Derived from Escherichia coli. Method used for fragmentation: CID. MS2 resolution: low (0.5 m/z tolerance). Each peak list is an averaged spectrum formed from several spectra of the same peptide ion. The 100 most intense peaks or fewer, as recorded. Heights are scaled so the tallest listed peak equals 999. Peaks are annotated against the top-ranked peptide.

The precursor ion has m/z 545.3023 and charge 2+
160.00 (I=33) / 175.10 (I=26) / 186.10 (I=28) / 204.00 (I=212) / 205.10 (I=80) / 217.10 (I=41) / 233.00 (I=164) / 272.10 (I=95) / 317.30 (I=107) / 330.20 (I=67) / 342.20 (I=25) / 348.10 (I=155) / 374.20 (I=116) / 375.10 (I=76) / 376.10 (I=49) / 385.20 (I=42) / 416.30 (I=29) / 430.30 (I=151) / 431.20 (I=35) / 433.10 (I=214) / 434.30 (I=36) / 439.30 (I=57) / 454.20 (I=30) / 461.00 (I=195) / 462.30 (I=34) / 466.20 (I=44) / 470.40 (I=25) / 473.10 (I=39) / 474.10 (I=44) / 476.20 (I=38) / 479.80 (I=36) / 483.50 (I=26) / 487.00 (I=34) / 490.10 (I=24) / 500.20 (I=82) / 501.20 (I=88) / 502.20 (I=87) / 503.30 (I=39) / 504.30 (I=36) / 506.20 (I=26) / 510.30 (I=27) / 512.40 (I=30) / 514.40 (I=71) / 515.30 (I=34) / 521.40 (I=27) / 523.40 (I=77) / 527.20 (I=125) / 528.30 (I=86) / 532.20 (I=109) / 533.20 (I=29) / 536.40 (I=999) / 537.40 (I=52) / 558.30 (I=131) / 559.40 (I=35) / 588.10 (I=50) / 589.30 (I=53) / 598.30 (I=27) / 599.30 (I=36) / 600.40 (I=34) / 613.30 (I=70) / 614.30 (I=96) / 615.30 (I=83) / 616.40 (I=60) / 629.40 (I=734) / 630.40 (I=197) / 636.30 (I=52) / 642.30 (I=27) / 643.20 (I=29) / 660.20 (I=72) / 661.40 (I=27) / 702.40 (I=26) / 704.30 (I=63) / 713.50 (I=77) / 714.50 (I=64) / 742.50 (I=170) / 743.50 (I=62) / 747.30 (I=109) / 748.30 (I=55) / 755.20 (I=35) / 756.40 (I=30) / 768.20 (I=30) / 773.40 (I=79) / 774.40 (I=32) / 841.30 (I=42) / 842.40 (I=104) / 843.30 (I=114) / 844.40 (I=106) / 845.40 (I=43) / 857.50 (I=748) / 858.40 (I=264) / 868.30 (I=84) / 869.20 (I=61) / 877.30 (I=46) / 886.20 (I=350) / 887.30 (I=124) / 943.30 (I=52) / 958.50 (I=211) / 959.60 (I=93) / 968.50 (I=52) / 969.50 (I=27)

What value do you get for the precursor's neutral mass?
By the relation M = (m/z − 1.00728) × 2, M is 1088.590 Da.

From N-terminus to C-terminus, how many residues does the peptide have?
The peptide is 10 residues long.

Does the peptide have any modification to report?
No, none.

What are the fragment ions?
y2: 204.00
y3: 317.30
y4: 430.30
y5: 558.30
y6: 629.40
y7: 742.50
y8: 857.50
y9: 958.50
b2: 233.00
b3: 348.10
b5: 532.20
b6: 660.20
b7: 773.40
y2-H2O: 186.10
b6-H2O: 642.30
b6-NH3: 643.20
a4: 433.10
precursor-H2O++: 536.40
y4 iso1: 431.20
b5 iso1: 533.20
y5 iso1: 559.40
y6 iso1: 630.40
y7 iso1: 743.50
b7 iso1: 774.40
y8 iso1: 858.40
y9 iso1: 959.60

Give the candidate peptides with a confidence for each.
MTDIAQLLGK - near certain

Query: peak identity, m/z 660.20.
Identity of m/z 660.20: b6 - the first 6 residues (MTDIAQ), charge 1+.